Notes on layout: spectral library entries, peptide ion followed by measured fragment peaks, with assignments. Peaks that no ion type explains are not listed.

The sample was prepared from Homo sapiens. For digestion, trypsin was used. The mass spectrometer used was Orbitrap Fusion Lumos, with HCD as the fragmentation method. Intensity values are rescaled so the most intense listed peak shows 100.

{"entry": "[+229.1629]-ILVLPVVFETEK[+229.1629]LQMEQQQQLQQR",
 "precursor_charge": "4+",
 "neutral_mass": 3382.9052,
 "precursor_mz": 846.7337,
 "MZ": [120.080, 169.133, 175.118, 197.128, 230.170, 303.177, 343.254, 431.236, 456.340, 544.322, 555.407, 588.356, 668.491, 672.380, 800.438, 864.612, 914.074, 928.499, 963.684, 970.617, 1022.535, 1034.639, 1056.546, 1073.070, 1129.072, 1137.587, 1164.669, 1185.606, 1211.118, 1260.667, 1316.639, 1444.704],
 "intensity": [29, 10, 14, 9, 30, 13, 12, 17, 19, 14, 50, 9, 100, 15, 17, 55, 15, 15, 25, 10, 7, 13, 13, 13, 7, 10, 7, 11, 15, 6, 10, 7],
 "ion": ["imm F", "int(PV-CO)", "y1", "int(PV)", "tag ion", "y2", "b1", "y3", "b2", "y4", "b3", "int(TEK[+229.1629])", "b4", "y5", "y6", "b6", "b12 2+", "y7", "b7", "b13 2+", "y14 2+", "b14 2+", "y8", "y15 2+", "y16-NH3 2+", "y16 2+", "b16 2+", "y9", "y17 2+", "y18 2+", "y10", "y11"]}
Confidence: 99%

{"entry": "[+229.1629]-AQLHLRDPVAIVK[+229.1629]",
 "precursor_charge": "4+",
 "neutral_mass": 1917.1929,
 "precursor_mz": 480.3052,
 "MZ": [110.071, 230.170, 340.208, 355.212, 376.276, 387.563, 411.255, 420.588, 429.266, 444.266, 474.801, 475.344, 523.801, 532.314, 542.350, 580.840, 588.427, 630.380, 659.463, 665.893, 679.410, 722.433],
 "intensity": [32, 34, 4, 56, 98, 20, 39, 7, 15, 15, 12, 100, 16, 56, 12, 37, 18, 72, 19, 83, 5, 6],
 "ion": ["imm H", "tag ion", "b4 2+", "b7 3+", "y1", "b8 3+", "b2-H2O", "b9 3+", "b2", "b10 3+", "b6 2+", "y2", "b7-NH3 2+", "b7 2+", "b3", "b8 2+", "y3", "b9 2+", "y4", "b10 2+", "b4", "b11 2+"]}
Confidence: 99%

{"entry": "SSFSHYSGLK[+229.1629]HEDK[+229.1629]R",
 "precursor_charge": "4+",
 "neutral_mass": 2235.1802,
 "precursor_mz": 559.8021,
 "MZ": [110.071, 120.081, 147.076, 175.071, 175.119, 197.103, 207.113, 225.098, 230.170, 235.108, 266.692, 273.134, 301.130, 304.129, 324.206, 388.162, 479.520, 479.770, 480.962, 509.972, 516.284, 516.538, 532.376, 538.045, 538.298, 555.300, 555.550, 564.326, 610.012, 639.023, 755.942, 764.452, 845.983],
 "intensity": [33, 59, 12, 9, 12, 5, 15, 22, 20, 7, 100, 10, 8, 15, 11, 5, 8, 12, 7, 40, 6, 8, 14, 5, 8, 6, 5, 98, 51, 52, 5, 18, 22],
 "ion": ["imm H", "imm F", "a2", "b2", "y1", "int(SH-CO)", "int(SF-CO)", "int(SH)", "tag ion", "int(SF)", "y2 2+", "int(HY-CO)", "int(HY)", "b3-H2O", "y3 2+", "int(SHY)", "y12 4+", "y12 4+ M+1", "y8 3+", "y9 3+", "y13 4+", "y13 4+ M+1", "y2", "y14 4+", "y14 4+ M+1", "precursor-H2O 4+", "precursor-NH3 4+", "y10 3+", "y11 3+", "y12 3+", "y9-NH3 2+", "y9 2+", "y10 2+"]}
Confidence: 99%

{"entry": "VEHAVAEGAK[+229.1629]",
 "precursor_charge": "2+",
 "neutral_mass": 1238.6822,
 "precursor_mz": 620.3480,
 "MZ": [110.071, 230.170, 308.172, 320.135, 338.147, 348.169, 366.178, 376.276, 409.218, 437.215, 447.314, 504.335, 536.281, 615.368, 633.377, 704.415, 803.483, 874.519],
 "intensity": [100, 71, 15, 8, 12, 13, 81, 35, 14, 56, 17, 70, 18, 10, 40, 90, 54, 31],
 "ion": ["imm H", "tag ion", "int(HAV)", "int(EHA-H2O)", "int(EHA)", "b3-H2O", "b3", "y1", "a4", "b4", "y2", "y3", "b5", "y4-H2O", "y4", "y5", "y6", "y7"]}
Confidence: 99%

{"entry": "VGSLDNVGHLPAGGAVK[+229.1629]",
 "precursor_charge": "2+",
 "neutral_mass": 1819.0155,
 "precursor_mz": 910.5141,
 "MZ": [110.071, 173.127, 183.111, 195.087, 201.122, 223.154, 230.170, 251.150, 282.181, 294.156, 308.171, 354.175, 376.276, 453.246, 475.342, 546.386, 569.259, 586.281, 603.399, 660.426, 731.459, 742.371, 828.514, 851.438, 862.408, 879.433, 901.498, 941.598, 964.524, 992.513, 1135.673],
 "intensity": [2, 2, 2, 2, 2, 2, 9, 3, 5, 4, 3, 2, 20, 2, 7, 2, 3, 4, 4, 11, 6, 3, 100, 12, 4, 21, 5, 20, 8, 12, 11],
 "ion": ["imm H", "int(SL-CO)", "int(SL-H2O)", "int(GH)", "int(SL)", "int(HL-CO)", "tag ion", "int(HL)", "int(LPA)", "int(VGH)", "int(GHL)", "int(PAGGA)", "y1", "int(PAGGAV)", "y2", "y3", "b6-NH3", "b6", "y4", "y5", "y6", "b8", "y7", "a9", "b9-NH3", "b9", "precursor-H2O 2+", "y8", "a10", "b10", "y10"]}
Confidence: 99%

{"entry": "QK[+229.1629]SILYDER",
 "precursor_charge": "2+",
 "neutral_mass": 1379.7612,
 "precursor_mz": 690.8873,
 "MZ": [136.076, 158.092, 175.119, 230.171, 245.077, 286.151, 287.136, 304.162, 402.162, 473.287, 486.323, 556.325, 573.356, 582.257, 626.857, 658.446, 669.413, 681.882, 682.374, 686.440, 695.336, 782.497, 799.521, 808.422, 895.446, 962.584, 1059.605, 1060.585, 1077.608],
 "intensity": [5, 4, 28, 20, 2, 4, 7, 100, 3, 3, 10, 4, 10, 4, 4, 5, 6, 15, 23, 9, 4, 5, 10, 3, 6, 3, 6, 11, 34],
 "ion": ["imm Y", "y1-NH3", "y1", "tag ion", "int(DE)", "y2-H2O", "y2-NH3", "y2", "y3-NH3", "b6-NH3 2+", "b2", "b3-NH3", "b3", "y4", "y8 2+", "a4", "b4-NH3", "precursor-H2O 2+", "precursor-NH3 2+", "b4", "y5", "b5-NH3", "b5", "y6", "y7", "b6", "b7-H2O", "b7-NH3", "b7"]}
Confidence: 99%